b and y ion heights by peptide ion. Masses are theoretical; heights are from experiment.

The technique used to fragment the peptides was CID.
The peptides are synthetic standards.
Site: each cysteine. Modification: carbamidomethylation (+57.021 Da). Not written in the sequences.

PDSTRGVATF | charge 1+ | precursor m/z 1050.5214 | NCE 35
557.268;40 "b(5)"
650.362;10 "y(6)"
751.410;20 "y(7)"
784.395;20 "b(8)"
838.442;999 "y(8)"
885.442;30 "b(9)"
953.469;10 "y(9)"

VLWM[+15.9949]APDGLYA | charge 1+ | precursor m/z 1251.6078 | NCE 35
399.239;10 "b(3)"
546.274;70 "b(4)"
617.312;200 "b(5)"
635.304;400 "y(6)"
706.341;210 "y(7)"
714.364;30 "b(6)"
829.391;50 "b(7)"
853.376;110 "y(8)"
886.413;80 "b(8)"
999.497;839 "b(9)"
1039.455;290 "y(9)"
1162.560;999 "b(10)"

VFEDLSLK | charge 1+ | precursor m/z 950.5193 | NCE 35
347.229;544 "y(3)"
376.187;63 "b(3)"
460.313;999 "y(4)"
491.214;379 "b(4)"
575.340;784 "y(5)"
604.298;303 "b(5)"
691.330;417 "b(6)"
704.383;329 "y(6)"
804.414;303 "b(7)"
851.451;152 "y(7)"

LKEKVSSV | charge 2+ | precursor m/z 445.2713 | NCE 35
205.118;50 "y(2)"
242.186;200 "b(2)"
292.150;30 "y(3)"
371.229;90 "b(3)"
386.732;90 "b(7)++"
388.729;300 "y(7)++"
391.219;20 "y(4)"
499.324;30 "b(4)"
519.314;120 "y(5)"
598.392;70 "b(5)"
648.356;999 "y(6)"
685.424;60 "b(6)"
772.456;50 "b(7)"
776.451;50 "y(7)"

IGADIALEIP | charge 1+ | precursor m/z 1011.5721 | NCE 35
470.261;10 "b(5)"
541.298;20 "b(6)"
542.318;40 "y(5)"
654.382;110 "b(7)"
783.425;999 "b(8)"
898.488;20 "y(9)"

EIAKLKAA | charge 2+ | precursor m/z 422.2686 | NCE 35
161.092;285 "y(2)"
201.639;785 "y(4)++"
243.134;214 "b(2)"
265.687;71 "y(5)++"
278.179;71 "b(5)++"
289.187;285 "y(3)"
301.205;250 "y(6)++"
314.171;178 "b(3)"
357.747;357 "y(7)++"
377.745;285 "b(7)++"
402.271;500 "y(4)"
442.266;107 "b(4)"
530.366;214 "y(5)"
555.350;143 "b(5)"
601.403;999 "y(6)"
683.445;178 "b(6)"

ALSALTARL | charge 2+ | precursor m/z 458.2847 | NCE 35
132.102;20 "y(1)"
185.128;300 "b(2)"
230.648;20 "y(4)++"
272.160;160 "b(3)"
287.190;20 "y(5)++"
288.203;130 "y(2)"
343.198;240 "b(4)"
359.240;380 "y(3)"
366.224;120 "y(7)++"
392.737;739 "b(8)++"
422.766;20 "y(8)++"
460.288;559 "y(4)"
557.329;210 "b(6)"
573.372;569 "y(5)"
628.366;50 "b(7)"
644.409;200 "y(6)"
731.441;999 "y(7)"
784.468;290 "b(8)"

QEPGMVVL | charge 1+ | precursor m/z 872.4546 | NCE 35
543.223;60 "b(5)"
615.353;999 "y(6)"
642.292;240 "b(6)"
741.360;280 "b(7)"

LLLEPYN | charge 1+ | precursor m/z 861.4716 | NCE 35
296.124;60 "y(2)"
340.259;20 "b(3)"
393.177;999 "y(3)"
469.302;90 "b(4)"
522.219;120 "y(4)"
566.355;20 "b(5)"
635.304;110 "y(5)"
729.418;290 "b(6)"
748.388;20 "y(6)"